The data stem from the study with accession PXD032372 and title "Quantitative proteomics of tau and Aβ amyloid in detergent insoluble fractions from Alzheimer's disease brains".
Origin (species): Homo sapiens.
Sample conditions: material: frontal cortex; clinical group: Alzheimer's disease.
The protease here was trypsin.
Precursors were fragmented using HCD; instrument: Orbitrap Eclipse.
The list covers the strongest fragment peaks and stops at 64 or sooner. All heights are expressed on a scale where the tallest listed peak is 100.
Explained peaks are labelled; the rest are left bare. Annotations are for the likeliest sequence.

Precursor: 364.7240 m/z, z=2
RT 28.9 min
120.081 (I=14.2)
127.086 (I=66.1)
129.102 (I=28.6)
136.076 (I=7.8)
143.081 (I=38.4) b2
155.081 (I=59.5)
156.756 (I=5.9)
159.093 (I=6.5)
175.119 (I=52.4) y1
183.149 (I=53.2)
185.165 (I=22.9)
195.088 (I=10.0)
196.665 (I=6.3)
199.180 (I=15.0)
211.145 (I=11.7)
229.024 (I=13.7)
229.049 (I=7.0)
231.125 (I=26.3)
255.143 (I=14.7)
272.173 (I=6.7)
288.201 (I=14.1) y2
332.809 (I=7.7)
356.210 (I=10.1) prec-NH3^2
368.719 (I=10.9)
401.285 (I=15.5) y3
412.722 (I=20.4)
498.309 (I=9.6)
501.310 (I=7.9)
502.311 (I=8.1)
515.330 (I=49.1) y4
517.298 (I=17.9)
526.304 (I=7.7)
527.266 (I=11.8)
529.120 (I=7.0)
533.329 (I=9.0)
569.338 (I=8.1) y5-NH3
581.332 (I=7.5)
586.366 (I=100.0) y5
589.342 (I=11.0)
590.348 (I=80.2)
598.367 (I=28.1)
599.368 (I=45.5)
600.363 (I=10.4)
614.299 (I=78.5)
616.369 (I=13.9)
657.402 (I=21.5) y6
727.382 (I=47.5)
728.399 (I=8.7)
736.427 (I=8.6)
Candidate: AAANIIR (50%) / AAANILR (50%)
The sequence fits with Ile and with Leu.
Neutral mass: 727.433 Da